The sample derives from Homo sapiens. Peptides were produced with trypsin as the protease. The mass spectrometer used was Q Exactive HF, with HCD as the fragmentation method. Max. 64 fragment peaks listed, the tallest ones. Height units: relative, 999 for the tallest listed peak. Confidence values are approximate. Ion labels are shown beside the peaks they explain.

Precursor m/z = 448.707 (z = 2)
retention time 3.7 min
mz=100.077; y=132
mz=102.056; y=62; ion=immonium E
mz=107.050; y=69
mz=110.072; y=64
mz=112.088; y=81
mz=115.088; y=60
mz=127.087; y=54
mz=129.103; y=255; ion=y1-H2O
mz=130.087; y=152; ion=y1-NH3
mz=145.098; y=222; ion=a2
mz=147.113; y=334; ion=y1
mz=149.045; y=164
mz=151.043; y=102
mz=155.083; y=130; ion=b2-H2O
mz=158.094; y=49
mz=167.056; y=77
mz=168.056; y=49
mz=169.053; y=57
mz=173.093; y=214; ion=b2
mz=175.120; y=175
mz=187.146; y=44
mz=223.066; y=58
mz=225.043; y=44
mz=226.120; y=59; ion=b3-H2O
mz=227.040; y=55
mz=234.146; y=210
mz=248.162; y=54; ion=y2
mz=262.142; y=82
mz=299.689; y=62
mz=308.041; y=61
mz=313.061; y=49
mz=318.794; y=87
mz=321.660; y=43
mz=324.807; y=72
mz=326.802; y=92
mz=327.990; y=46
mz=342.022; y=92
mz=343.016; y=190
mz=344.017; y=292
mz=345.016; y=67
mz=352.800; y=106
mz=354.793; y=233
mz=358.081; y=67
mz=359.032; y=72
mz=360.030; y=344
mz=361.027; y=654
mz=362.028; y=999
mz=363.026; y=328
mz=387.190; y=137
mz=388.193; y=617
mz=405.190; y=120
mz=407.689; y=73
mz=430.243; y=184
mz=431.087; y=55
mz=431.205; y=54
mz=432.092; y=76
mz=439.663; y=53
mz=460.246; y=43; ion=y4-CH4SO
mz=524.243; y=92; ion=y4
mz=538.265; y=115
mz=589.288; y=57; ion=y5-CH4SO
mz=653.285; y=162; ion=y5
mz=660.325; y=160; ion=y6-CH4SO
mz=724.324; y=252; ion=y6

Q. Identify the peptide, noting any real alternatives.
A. ATAEEM[+15.9949]TK
Probability correct: 99%
Alternative assignments: none in contention

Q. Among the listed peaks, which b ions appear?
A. b2.

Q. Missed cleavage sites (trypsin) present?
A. There are none.

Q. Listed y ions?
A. y1, y2, y4, y5 and y6.

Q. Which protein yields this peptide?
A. Histone deacetylase 2 (HDAC2, Q92769), residues 60 to 67.